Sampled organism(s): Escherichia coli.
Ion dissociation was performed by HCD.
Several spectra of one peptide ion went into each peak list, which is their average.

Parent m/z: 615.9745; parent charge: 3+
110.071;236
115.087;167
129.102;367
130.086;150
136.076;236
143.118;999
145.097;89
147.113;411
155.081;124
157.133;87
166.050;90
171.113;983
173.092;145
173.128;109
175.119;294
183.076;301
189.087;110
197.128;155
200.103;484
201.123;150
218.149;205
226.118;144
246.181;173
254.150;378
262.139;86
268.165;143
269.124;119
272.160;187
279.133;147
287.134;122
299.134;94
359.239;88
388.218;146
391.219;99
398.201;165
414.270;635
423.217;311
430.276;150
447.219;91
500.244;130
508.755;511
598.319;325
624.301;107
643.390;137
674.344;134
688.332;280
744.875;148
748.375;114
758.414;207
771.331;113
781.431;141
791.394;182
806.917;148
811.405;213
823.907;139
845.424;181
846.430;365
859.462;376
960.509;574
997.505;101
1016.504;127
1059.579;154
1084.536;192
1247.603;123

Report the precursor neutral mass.
1844.902 Da, found by subtracting 1.00728 from the m/z and multiplying the difference by 3.

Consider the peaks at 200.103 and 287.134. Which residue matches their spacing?
The gap amounts to 87.031; the matching residue is serine (S) at residue mass 87.032.

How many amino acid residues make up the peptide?
It contains 18 residues.

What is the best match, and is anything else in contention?
  AQSALGAYSSVHNINADK (99%)

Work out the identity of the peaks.
110.07 -> imm H; 129.10 -> y1-H2O; 130.09 -> y1-NH3; 136.08 -> imm Y; 147.11 -> y1; 183.08 -> b2-NH3; 200.10 -> b2; 254.15 -> int. SAL-H2O; 262.14 -> y2; 269.12 -> b3-H2O; 272.16 -> int. SAL; 287.13 -> b3; 447.22 -> y4; 624.30 -> y11²⁺; 674.34 -> y6; 688.33 -> y13²⁺; 744.88 -> y14²⁺; 811.41 -> y7; 823.91 -> y16²⁺; 997.51 -> y9; 1084.54 -> y10; 1247.60 -> y11

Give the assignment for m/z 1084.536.
At m/z 1084.536: y10, corresponding to the last 10 residues (SSVHNINADK), charge 1+.

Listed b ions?
b2 and b3.

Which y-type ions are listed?
y1, y2, y4, y6, y7, y9, y10, y11, y13, y14 and y16.